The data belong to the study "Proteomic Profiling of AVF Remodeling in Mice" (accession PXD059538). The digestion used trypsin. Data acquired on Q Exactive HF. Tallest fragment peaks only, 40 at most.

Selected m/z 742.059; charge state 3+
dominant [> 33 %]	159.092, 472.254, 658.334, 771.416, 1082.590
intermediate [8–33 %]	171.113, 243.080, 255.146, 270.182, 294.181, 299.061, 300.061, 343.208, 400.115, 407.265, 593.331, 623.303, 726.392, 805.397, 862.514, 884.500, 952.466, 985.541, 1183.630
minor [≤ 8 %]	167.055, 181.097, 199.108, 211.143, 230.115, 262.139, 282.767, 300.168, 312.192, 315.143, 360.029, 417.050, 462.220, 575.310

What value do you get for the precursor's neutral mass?
In daltons, 2223.155, from (m/z − 1.00728) × 3.

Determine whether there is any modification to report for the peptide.
No modification to report.

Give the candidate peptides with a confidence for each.
#1 GLWQQLWETPTLLWEAPR: 0.99

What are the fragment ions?
343.208 y3, 472.254 y4, 658.334 y5, 771.416 y6, 884.500 y7, 985.541 y8, 1082.590 y9, 1183.630 y10, 171.113 b2, 726.392 b6, 255.146 y2-NH3, 181.097 internal-TP-H2O, 199.108 internal-TP, 294.181 internal-PTL-H2O, 312.192 internal-PTL, 315.143 internal-WQ, 159.092 Imm-W

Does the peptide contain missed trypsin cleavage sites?
The peptide contains none.

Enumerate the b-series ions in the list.
b2 and b6.